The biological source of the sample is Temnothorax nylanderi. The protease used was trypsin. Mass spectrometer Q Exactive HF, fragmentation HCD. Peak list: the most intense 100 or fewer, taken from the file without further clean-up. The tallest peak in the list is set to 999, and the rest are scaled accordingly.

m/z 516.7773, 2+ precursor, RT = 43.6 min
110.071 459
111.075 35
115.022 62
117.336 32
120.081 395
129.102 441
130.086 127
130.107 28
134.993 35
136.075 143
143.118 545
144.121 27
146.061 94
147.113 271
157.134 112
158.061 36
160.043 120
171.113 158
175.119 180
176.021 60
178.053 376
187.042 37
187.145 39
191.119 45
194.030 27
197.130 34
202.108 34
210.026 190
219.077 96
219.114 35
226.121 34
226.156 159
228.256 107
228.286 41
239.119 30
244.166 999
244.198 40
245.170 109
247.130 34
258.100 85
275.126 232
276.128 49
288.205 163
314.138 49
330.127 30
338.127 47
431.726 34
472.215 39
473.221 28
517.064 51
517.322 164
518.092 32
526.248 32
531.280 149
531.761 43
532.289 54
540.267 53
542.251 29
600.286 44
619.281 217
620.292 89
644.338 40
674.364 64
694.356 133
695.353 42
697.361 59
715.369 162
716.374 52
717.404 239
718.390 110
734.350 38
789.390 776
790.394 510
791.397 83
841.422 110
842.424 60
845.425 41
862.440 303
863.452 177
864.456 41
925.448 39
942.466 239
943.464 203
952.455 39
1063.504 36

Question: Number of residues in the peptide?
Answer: Peptide length = 9 residues.

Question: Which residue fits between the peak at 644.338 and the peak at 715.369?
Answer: The difference is 71.031, which corresponds to alanine (A), residue mass 71.037.

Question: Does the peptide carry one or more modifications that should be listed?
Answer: Nope.

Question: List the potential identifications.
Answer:
* AVFAERDPK, probability 0.99

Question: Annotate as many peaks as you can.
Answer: 120.081: imm. F | 129.102: y(1)-H2O+ | 130.086: y(1)-NH3+ | 130.107: y(1)-H2O+ 13C | 143.118: a(2)+ | 144.121: a(2)+ 13C | 147.113: y(1)+ | 171.113: b(2)+ | 191.119: int FA-CO | 219.114: int FA | 226.156: y(2)-H2O+ | 244.166: y(2)+ | 245.170: y(2)+ 13C | 431.726: y(7)++ | 472.215: int AERD | 644.338: y(5)+ | 674.364: b(6)+ | 697.361: y(6)-H2O+ | 715.369: y(6)+ | 716.374: y(6)+ 13C | 789.390: b(7)+ | 790.394: b(7)+ 13C | 791.397: b(7)+ 13C2 | 862.440: y(7)+

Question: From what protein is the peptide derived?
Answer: Glyceraldehyde-3-phosphate dehydrogenase (LOC112463661, A0A6J1QTZ3, Temnothorax curvispinosus), residues 72 to 80.

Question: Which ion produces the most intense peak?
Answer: m/z 244.166 is labelled y(2)+, which refers to the last 2 residues (PK), charge 1+.

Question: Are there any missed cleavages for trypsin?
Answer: 1 left uncut: after R6.

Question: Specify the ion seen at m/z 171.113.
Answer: m/z 171.113 = b(2)+; the first 2 residues (AV), charge 1+.